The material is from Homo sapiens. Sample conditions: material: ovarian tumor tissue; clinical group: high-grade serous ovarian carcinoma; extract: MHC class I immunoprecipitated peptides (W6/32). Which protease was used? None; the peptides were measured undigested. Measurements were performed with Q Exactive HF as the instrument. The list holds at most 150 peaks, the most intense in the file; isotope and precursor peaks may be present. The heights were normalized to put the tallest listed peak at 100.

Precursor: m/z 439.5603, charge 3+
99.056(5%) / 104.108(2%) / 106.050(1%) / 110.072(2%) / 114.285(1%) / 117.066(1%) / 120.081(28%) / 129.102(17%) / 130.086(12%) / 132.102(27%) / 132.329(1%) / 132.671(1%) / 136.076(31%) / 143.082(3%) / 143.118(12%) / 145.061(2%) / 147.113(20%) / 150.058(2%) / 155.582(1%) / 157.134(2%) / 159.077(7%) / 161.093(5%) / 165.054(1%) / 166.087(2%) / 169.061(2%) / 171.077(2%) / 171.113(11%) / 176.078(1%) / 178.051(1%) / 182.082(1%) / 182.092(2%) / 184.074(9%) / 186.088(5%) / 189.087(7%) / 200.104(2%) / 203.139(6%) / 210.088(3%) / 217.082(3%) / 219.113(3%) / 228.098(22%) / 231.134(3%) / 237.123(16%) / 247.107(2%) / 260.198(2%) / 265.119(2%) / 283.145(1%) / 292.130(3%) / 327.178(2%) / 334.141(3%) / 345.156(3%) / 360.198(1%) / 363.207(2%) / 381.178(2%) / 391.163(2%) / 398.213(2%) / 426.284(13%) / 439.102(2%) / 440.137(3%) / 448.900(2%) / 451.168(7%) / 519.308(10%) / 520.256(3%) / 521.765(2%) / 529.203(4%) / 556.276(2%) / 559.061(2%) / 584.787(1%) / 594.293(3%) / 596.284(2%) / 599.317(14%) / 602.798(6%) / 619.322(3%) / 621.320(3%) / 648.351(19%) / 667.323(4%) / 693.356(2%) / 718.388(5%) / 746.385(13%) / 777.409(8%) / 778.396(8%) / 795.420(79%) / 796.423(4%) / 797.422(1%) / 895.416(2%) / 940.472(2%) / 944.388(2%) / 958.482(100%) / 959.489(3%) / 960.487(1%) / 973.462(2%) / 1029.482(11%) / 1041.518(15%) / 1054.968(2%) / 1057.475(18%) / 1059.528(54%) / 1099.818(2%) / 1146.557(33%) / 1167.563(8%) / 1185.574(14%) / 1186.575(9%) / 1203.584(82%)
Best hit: IGSTYFERCLK
ID confidence: confident
Monoisotopic mass: 1315.6595 Da | Precursor mass error: -0.3 ppm | Bonds covered: 10 of 10 | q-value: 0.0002 | Organism: Homo sapiens | Measured neutral mass: 1315.659 Da
Assigned peaks: 117.066 -> internal-GS-CO; 120.081 -> immonium F; 129.102 -> y1-H2O; 130.086 -> y1-NH3; 136.076 -> immonium Y; 143.118 -> a2; 145.061 -> internal-GS; 147.113 -> y1; 161.093 -> internal-ST-CO; 171.077 -> internal-ST-H2O; 171.113 -> b2; 189.087 -> internal-ST; 237.123 -> internal-TY-CO; 247.107 -> internal-TY-H2O; 260.198 -> y2; 265.119 -> internal-TY; 363.207 -> y3; 398.213 -> y6(2+); 519.308 -> y4; 596.284 -> internal-YFER; 648.351 -> y5; 777.409 -> y6-H2O; 778.396 -> y6-NH3; 795.420 -> y6; 796.423 -> y6 iso1; 797.422 -> y6 iso2; 940.472 -> y7-H2O; 958.482 -> y7; 959.489 -> y7 iso1; 960.487 -> y7 iso2; 1029.482 -> a9; 1041.518 -> y8-H2O; 1057.475 -> b9; 1059.528 -> y8; 1146.557 -> y9; 1185.574 -> y10-H2O; 1186.575 -> y10-H2O iso1; 1203.584 -> y10